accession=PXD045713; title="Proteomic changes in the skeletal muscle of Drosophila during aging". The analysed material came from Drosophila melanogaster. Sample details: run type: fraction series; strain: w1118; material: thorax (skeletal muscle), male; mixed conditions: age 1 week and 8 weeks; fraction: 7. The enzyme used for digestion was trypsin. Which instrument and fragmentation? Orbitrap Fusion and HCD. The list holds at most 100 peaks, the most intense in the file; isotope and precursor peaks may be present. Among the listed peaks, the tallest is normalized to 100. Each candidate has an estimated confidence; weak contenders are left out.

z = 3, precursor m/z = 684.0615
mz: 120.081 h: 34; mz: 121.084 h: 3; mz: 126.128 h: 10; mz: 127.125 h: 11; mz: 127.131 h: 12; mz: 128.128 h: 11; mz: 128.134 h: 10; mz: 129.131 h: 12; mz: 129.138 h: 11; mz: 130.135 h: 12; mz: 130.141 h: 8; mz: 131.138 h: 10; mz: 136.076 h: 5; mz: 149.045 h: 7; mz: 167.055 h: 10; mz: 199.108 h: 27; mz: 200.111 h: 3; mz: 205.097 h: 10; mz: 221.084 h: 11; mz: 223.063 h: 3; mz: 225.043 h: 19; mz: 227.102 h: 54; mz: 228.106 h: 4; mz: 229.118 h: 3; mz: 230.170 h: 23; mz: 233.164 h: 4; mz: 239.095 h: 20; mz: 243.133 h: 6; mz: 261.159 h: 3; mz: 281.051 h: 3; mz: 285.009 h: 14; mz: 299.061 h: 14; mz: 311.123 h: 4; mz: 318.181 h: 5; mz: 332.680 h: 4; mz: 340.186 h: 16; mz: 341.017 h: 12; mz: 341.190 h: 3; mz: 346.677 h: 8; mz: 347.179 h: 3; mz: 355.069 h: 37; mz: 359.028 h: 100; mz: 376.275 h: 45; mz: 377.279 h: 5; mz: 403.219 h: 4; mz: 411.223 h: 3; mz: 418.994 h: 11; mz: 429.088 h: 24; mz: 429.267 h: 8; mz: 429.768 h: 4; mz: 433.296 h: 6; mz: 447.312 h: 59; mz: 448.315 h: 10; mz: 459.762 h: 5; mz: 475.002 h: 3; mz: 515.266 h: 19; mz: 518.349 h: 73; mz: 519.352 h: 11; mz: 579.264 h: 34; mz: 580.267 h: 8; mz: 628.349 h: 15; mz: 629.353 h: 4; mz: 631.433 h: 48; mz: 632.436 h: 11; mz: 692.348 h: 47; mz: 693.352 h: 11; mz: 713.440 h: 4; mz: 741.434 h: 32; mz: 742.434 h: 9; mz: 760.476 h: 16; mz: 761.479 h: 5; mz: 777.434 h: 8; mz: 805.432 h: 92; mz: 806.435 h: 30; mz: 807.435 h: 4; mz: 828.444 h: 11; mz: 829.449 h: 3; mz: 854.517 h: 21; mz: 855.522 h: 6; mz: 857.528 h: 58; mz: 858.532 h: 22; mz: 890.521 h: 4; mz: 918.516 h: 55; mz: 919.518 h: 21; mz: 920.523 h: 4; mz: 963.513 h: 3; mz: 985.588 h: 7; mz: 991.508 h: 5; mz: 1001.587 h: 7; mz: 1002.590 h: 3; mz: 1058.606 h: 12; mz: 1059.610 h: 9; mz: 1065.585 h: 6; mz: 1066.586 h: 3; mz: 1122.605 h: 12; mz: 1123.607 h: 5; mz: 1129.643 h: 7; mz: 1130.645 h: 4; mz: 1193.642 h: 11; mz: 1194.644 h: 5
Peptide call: [TMT6plex]-SM[Oxidation]DLLLFGAPELAAK[TMT6plex] - 99%
Molecular formula: C88[13C]8H158N18[15N]2O26S
Precursor error: +2.0 ppm
Bonds covered: 12 of 14
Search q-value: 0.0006
Neutral mass: 2049.163 Da
Matched peaks: [(805.432, "b5"), (518.349, "y3"), (447.312, "y2"), (857.528, "y6"), (918.516, "b6"), (227.102, "PE internal"), (631.433, "y4"), (692.348, "b4"), (376.275, "y1"), (579.264, "b3"), (120.081, "immonium F"), (741.434, "b5-64"), (806.435, "b5 iso1"), (199.108, "PE-28 internal"), (230.170, "intact tag"), (858.532, "y6 iso1"), (854.517, "b6-64"), (919.518, "b6 iso1"), (515.266, "b3-64"), (340.186, "PEL internal"), (760.476, "y5"), (628.349, "b4-64"), (127.131, "reporter ion"), (1058.606, "b8-64"), (130.135, "reporter ion"), (1122.605, "b8"), (129.131, "reporter ion"), (519.352, "y3 iso1"), (128.128, "reporter ion"), (129.138, "reporter ion"), (1193.642, "b9"), (693.352, "b4 iso1"), (632.436, "y4 iso1"), (127.125, "reporter ion"), (131.138, "reporter ion"), (448.315, "y2 iso1"), (126.128, "reporter ion"), (205.097, "FG internal"), (128.134, "reporter ion"), (742.434, "b5-64 iso1"), (1059.610, "b8-64 iso1"), (130.141, "reporter ion"), (777.434, "a5"), (580.267, "b3 iso1"), (429.267, "y6^2"), (1001.587, "b7-64"), (985.588, "y8"), (1129.643, "b9-64"), (855.522, "b6-64 iso1"), (1065.585, "b7"), (243.133, "EL internal"), (318.181, "LFG internal"), (1123.607, "b8 iso1"), (1194.644, "b9 iso1"), (761.479, "y5 iso1"), (377.279, "y1 iso1"), (228.106, "PE internal iso1"), (890.521, "a6"), (233.164, "LF-28 internal"), (807.435, "b5 iso2"), (429.768, "y6^2 iso1"), (1130.645, "b9-64 iso1"), (629.353, "b4-64 iso1"), (920.523, "b6 iso2"), (200.111, "PE-28 internal iso1"), (1002.590, "b7-64 iso1"), (229.118, "DL internal"), (411.223, "APEL internal"), (261.159, "LF internal"), (1066.586, "b7 iso1"), (341.190, "PEL internal iso1"), (121.084, "immonium F iso1")]